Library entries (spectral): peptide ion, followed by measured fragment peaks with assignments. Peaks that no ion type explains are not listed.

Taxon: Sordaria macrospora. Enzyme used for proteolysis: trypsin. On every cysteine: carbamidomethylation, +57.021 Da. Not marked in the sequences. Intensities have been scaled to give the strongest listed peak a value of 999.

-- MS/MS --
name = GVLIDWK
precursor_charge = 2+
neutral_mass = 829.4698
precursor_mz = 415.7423
m/z | INTENSITY | label
---: | ---: | ---:
129.10 | 999 | a2
86.10 | 519 | imm L/I
333.19 | 491 | y2
448.22 | 265 | y3
157.10 | 258 | b2
674.38 | 228 | y5
72.08 | 177 | imm V
199.18 | 171 | int. LI-CO
561.30 | 170 | y4
342.20 | 103 | int. LID
159.09 | 93 | imm W
147.11 | 87 | y1
227.17 | 55 | int. LI
270.18 | 53 | b3
316.16 | 51 | y2-NH3
274.12 | 43 | int. DW-CO
84.08 | 29 | imm K-NH3
315.18 | 29 | y2-H2O
130.09 | 25 | y1-NH3
302.11 | 17 | int. DW
528.28 | 13 | int. LIDW
337.70 | 13 | y5²⁺
Est. probability: 0.99

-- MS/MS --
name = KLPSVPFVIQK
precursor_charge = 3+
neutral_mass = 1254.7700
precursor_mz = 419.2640
m/z | INTENSITY | label
---: | ---: | ---:
366.23 | 999 | y6²⁺
634.39 | 911 | y5
731.44 | 901 | y6
487.32 | 706 | y4
284.16 | 692 | int. PSV
129.10 | 669 | y1-H2O
388.26 | 658 | y3
344.20 | 652 | int. VPF
525.34 | 651 | b5
245.13 | 616 | int. PF
217.13 | 599 | int. PF-CO
426.27 | 500 | b4
258.14 | 408 | y2-NH3
408.26 | 386 | b4-H2O
275.17 | 383 | y2
497.34 | 376 | a5
266.15 | 356 | int. PSV-H2O
147.11 | 328 | y1
508.32 | 255 | b5-NH3
257.16 | 235 | y2-H2O
242.15 | 205 | int. IQ
130.09 | 173 | y1-NH3
120.08 | 172 | imm F
457.28 | 162 | int. PFVI
409.25 | 162 | b4-NH3
167.08 | 156 | int. PS-H2O
507.33 | 141 | b5-H2O
242.19 | 138 | b2
185.09 | 131 | int. PS
247.14 | 129 | int. FV
204.63 | 109 | b4-H2O²⁺
101.07 | 105 | imm Q
397.24 | 97 | int. LPSV
585.34 | 89 | int. PFVIQ
769.45 | 87 | b7
219.15 | 83 | int. FV-CO
214.19 | 80 | a2
Est. probability: 0.99

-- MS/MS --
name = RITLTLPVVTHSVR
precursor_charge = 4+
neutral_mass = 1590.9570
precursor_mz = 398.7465
m/z | INTENSITY | label
---: | ---: | ---:
698.39 | 999 | y6
567.36 | 770 | b5-H2O
894.52 | 721 | y8
599.33 | 649 | y5
585.37 | 587 | b5
169.13 | 519 | int. PV-CO
797.46 | 403 | y7
197.13 | 357 | int. PV
484.32 | 253 | b4
498.28 | 185 | y4
371.24 | 166 | b3
361.22 | 149 | y3
557.38 | 129 | a5
456.33 | 105 | a4
175.12 | 88 | y1
187.14 | 69 | int. IT-CO
296.20 | 66 | int. PVV
249.64 | 61 | y4²⁺
171.15 | 53 | int. VV-CO
110.07 | 47 | imm H
270.19 | 46 | b2
353.23 | 30 | b3-H2O
274.19 | 27 | y2
438.76 | 25 | y8-H2O²⁺
239.11 | 23 | int. TH
215.14 | 23 | int. IT
343.25 | 23 | a3
581.32 | 23 | y5-H2O
199.14 | 22 | int. VV
481.25 | 19 | y4-NH3
390.23 | 18 | y7-H2O²⁺
157.11 | 17 | y1-H2O
338.18 | 17 | int. VTH
291.16 | 16 | y5-H2O²⁺
425.21 | 14 | int. VTHS
112.09 | 13 | imm R-NH3
201.12 | 13 | int. VT
173.13 | 13 | int. VT-CO
225.10 | 13 | int. HS
Est. probability: 0.99